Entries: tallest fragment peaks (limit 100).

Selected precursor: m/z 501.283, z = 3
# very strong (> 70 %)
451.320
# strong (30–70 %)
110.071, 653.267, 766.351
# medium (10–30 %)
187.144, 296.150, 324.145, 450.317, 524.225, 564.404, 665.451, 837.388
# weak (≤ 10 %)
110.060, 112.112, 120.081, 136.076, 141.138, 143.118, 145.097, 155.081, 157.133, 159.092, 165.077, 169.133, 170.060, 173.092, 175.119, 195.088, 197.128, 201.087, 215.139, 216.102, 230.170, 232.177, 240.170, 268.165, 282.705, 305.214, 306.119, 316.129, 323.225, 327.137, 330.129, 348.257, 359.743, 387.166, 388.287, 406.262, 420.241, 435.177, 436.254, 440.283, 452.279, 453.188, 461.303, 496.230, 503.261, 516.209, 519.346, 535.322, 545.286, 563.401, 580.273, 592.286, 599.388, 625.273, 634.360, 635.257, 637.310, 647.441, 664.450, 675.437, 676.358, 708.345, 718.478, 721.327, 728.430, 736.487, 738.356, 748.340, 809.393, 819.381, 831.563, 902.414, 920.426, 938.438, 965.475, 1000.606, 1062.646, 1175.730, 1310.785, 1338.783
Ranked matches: {"HWEAELATLK(+304.21)": "confident, 99%"}
Chemical formula: C63[13C]7H109N15[15N]2O19; Matched intensity: 80%; Backbone bonds with an ion: 8 of 9; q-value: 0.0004; Taxon: Rattus norvegicus; Precursor neutral mass: 1500.827 Da; Stretches of unproven order: H1-W2
Fragment assignments:
451.32	y1 +K(+304.21)
564.40	y2 +L
282.71	y2++
665.45	y3 +T
736.49	y4 +A
324.15	b2 +HW
453.19	b3 +E
524.23	b4 +A
653.27	b5 +E
327.14	b5++
766.35	b6 +L
837.39	b7 +A
938.44	b8 +T
647.44	y3-H2O
718.48	y4-H2O
359.74	y4-H2O++
831.56	y5-H2O
435.18	b3-H2O
635.26	b5-H2O
748.34	b6-H2O
819.38	b7-H2O
920.43	b8-H2O
296.15	a2
496.23	a4
625.27	a5
738.36	a6
809.39	a7
145.10	int(AT-CO)
155.08	int(AT-H2O)
173.09	int(AT)
187.14	int(TL-CO)
197.13	int(TL-H2O)
201.09	int(EA)
215.14	int(TL)
316.13	int(WE)
330.13	int(EAE)
387.17	int(WEA)
516.21	int(WEAE)
110.07	immonium H
159.09	immonium W
305.21	whole tag

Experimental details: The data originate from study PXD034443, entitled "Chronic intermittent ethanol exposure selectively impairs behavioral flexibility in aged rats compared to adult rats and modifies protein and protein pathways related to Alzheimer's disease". In terms of species, the sample is from Rattus norvegicus. Recorded for this sample: material: hippocampus; time: young adult (8 weeks old at start); tmt mix: ethanol gavage and water gavage rats; fraction: 18. Protein cleavage by trypsin. The instrument used was Q Exactive HF.